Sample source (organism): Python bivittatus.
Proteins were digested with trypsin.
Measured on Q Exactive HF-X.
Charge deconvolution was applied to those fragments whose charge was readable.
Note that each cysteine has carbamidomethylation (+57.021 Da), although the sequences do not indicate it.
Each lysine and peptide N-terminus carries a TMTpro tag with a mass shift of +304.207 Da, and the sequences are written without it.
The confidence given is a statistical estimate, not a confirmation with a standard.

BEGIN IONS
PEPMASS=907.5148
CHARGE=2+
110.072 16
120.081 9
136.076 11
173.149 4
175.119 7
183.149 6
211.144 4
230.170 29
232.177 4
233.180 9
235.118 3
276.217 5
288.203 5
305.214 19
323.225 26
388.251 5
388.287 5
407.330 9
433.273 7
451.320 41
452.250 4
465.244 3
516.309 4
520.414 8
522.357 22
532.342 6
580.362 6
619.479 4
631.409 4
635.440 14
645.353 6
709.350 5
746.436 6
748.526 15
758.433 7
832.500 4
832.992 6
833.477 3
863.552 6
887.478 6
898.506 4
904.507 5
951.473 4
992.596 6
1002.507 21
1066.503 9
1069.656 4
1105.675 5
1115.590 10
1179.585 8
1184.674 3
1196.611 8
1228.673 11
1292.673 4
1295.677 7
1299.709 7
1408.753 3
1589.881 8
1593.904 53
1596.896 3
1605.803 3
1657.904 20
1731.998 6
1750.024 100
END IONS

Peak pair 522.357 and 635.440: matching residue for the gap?
That is a gap of 113.083, so it matches leucine or isoleucine (L/I) (residue mass 113.084).

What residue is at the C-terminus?
Residue: lysine (K).

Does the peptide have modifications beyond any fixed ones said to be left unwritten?
Yes (oxidation on M1).

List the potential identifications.
1. M(ox)QELEDILAK (near certain)

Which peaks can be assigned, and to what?
tag ion (305.214), y1 (451.320), b1 (452.250), b2-CH4SO (516.309), y2 (522.357), y3 (635.440), b3-CH4SO (645.353), b3 (709.350), y4 (748.526), b4-CH4SO (758.433), y5 (863.552), b5-CH4SO (887.478), precursor-H2O^2 (898.506), b5 (951.473), y6 (992.596), b6-CH4SO (1002.507), b6 (1066.503), y7 (1105.675), b7-CH4SO (1115.590), b7 (1179.585), b8-CH4SO (1228.673), b8 (1292.673), b9-CH4SO (1299.709)

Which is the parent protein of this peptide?
Lamin-B1 (LMNB1, A0A9F5IP76), residues 323 to 332.

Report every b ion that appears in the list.
b1, b3, b5, b6, b7 and b8.